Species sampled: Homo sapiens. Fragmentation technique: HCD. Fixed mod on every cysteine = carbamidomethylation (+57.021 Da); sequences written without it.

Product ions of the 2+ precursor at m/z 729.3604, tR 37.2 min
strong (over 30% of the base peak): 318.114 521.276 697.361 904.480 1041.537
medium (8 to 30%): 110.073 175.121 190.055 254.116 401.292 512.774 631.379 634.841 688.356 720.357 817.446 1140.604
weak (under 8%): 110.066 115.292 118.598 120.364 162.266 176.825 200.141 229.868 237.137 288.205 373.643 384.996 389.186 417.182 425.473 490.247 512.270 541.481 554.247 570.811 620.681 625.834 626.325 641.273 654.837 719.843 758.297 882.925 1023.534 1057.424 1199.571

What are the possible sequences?
(+42.01)-M(+15.99)QVHSGETEILR
Match confidence: 99%
Competing matches: -

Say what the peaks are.
ion	m/z
H immonium	110.073
y1	175.121
b1	190.055
int. VH	237.137
b2-CH4SO	254.116
y2	288.205
b2	318.114
a3	389.186
y3	401.292
b3	417.182
b4-CH4SO	490.247
y9-H2O²⁺	512.270
y9²⁺	521.276
b4	554.247
y10²⁺	570.811
y11-H2O²⁺	625.834
y11-NH3²⁺	626.325
y5	631.379
y11²⁺	634.841
b5	641.273
precursor-CH4SO²⁺	697.361
precursor-H2O²⁺	720.357
y7	817.446
y8	904.480
y9-H2O	1023.534
y9	1041.537
b9	1057.424
y10	1140.604